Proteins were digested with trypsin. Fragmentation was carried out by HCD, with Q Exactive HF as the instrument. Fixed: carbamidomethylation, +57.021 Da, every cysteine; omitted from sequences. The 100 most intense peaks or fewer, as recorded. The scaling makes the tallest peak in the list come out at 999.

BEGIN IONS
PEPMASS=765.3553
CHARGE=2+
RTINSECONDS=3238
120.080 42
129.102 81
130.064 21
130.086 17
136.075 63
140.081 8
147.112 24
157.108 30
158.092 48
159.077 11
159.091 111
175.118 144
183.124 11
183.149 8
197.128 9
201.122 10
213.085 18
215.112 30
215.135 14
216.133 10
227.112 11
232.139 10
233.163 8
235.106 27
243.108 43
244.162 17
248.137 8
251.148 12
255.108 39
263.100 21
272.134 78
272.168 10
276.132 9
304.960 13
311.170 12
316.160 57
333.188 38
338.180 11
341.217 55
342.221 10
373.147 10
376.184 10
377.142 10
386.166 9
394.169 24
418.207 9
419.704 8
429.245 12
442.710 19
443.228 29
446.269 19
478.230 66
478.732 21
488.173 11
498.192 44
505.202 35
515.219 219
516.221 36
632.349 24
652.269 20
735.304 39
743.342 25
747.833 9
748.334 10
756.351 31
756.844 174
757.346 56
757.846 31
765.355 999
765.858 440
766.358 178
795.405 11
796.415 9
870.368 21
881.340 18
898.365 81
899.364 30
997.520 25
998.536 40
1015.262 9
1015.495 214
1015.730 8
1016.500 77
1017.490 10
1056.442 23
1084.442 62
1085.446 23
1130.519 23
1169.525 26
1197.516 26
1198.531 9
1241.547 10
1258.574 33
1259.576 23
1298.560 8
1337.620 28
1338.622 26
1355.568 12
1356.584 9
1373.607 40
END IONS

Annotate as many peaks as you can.
y1 = 175.118, y2 = 232.139, y3 = 333.188, y4 = 446.269, y5 = 632.349, y6 = 795.405, y8 = 1015.495, y9 = 1130.519, y10 = 1258.574, y11 = 1373.607, b2 = 272.134, b4 = 515.219, b6 = 735.304, b7 = 898.365, b8 = 1084.442, b9 = 1197.516, b10 = 1298.560, y1-H2O = 157.108, y1-NH3 = 158.092, y2-NH3 = 215.112, y3-NH3 = 316.160, y4-NH3 = 429.245, y10-NH3 = 1241.547, b2-NH3 = 255.108, b4-NH3 = 498.192, b7-NH3 = 881.340, a7 = 870.368, a8 = 1056.442, a9 = 1169.525, precursor-H2O 2+ = 756.351, precursor-NH3 2+ = 756.844, precursor 2+ = 765.355, TG internal = 159.077, immonium Y = 136.075, immonium W = 159.091, b4 isotope = 516.221, precursor-NH3 2+ isotope = 757.346, precursor-NH3 2+ 2nd isotope = 757.846, precursor 2+ isotope = 765.858, precursor 2+ 2nd isotope = 766.358, y6 isotope = 796.415, b7 isotope = 899.364, y8 isotope = 1016.500, b8 isotope = 1085.446, y10 isotope = 1259.576

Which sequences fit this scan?
RDQDGYYWITGR 99%

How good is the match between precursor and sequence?
Referenced to the computed m/z of 765.3602, the error is -6.4 ppm.

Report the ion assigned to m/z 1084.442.
m/z 1084.442 represents b8, namely the first 8 residues (RDQDGYYW), charge 1+.

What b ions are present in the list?
b2, b4, b6, b7, b8, b9 and b10.

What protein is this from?
Acetyl-coenzyme A synthetase, cytoplasmic (Acss2, Q9QXG4), residues 556 to 567; the same sequence is also encoded elsewhere (other genes: 1).